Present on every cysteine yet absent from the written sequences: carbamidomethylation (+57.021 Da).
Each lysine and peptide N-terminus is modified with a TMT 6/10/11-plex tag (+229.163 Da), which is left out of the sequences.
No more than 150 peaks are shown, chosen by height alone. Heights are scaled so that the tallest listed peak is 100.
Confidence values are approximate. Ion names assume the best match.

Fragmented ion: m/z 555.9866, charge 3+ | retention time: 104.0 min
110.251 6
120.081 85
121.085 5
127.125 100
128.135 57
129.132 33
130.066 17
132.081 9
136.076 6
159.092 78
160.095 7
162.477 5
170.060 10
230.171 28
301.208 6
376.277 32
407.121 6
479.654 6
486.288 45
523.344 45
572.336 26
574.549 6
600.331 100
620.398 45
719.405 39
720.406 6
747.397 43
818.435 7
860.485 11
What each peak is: 120.08: imm. F | 121.09: imm. F M+1 | 127.13: reporter | 128.14: reporter | 129.13: reporter | 159.09: imm. W | 160.10: imm. W M+1 | 230.17: whole tag | 301.21: b1+ | 376.28: y1+ | 486.29: b3+ | 523.34: y2+ | 572.34: a4+ | 600.33: b4+ | 620.40: y3+ | 719.41: a5+ | 720.41: a5+ M+1 | 747.40: b5+ | 860.49: b6+
Putative peptide: AANNFLWPFK
Conf.: 99%
Monoisotopic mass: 1664.9444 Da; Cleavages seen: 8 of 9; From protein: Large ribosomal subunit protein uL30 (rpl7, Q6Q417); Residues: 201-210; Protein's organism: Danio rerio; Observed mass: 1664.938 Da; Order not shown by the fragments: A2-N3

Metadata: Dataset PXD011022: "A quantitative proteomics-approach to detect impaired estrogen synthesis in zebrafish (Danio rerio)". Sampled organism(s): Danio rerio. The digest was prepared with trypsin. What were the spectra measured on? Q Exactive.